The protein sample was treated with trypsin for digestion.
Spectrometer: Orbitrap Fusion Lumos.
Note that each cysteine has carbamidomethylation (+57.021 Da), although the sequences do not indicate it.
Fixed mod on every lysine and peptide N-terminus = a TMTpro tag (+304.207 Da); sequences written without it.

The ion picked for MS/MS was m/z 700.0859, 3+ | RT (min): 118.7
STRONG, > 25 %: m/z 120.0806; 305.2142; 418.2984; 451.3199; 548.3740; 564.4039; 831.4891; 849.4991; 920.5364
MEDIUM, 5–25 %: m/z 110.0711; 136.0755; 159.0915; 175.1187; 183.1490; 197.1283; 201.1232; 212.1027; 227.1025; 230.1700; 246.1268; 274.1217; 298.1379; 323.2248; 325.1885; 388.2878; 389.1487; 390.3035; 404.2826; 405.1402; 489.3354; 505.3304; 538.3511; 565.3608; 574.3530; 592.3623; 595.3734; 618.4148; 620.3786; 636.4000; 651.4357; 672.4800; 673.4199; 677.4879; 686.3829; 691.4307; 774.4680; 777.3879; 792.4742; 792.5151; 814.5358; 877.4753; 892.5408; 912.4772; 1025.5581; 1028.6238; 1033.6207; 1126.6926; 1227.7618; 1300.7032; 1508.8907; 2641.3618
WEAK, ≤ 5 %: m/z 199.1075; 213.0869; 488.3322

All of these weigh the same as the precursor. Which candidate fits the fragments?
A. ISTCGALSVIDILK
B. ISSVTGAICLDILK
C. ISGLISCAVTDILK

B, i.e. ISSVTGAICLDILK.

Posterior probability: 99%
Fragment matches: 451.3199 (y1) | 564.4039 (y2) | 677.4879 (y3) | 792.5151 (y4) | 418.2984 (b1) | 505.3304 (b2) | 592.3623 (b3) | 691.4307 (b4) | 792.4742 (b5) | 849.4991 (b6) | 920.5364 (b7) | 1033.6207 (b8) | 574.3530 (b3-18) | 673.4199 (b4-18) | 774.4680 (b5-18) | 831.4891 (b6-18) | 390.3035 (a1) | 892.5408 (a7) | 201.1232 (VT internal) | 246.1268 (IC-28 internal) | 274.1217 (IC internal) | 389.1487 (CLD internal) | 305.2142 (intact tag)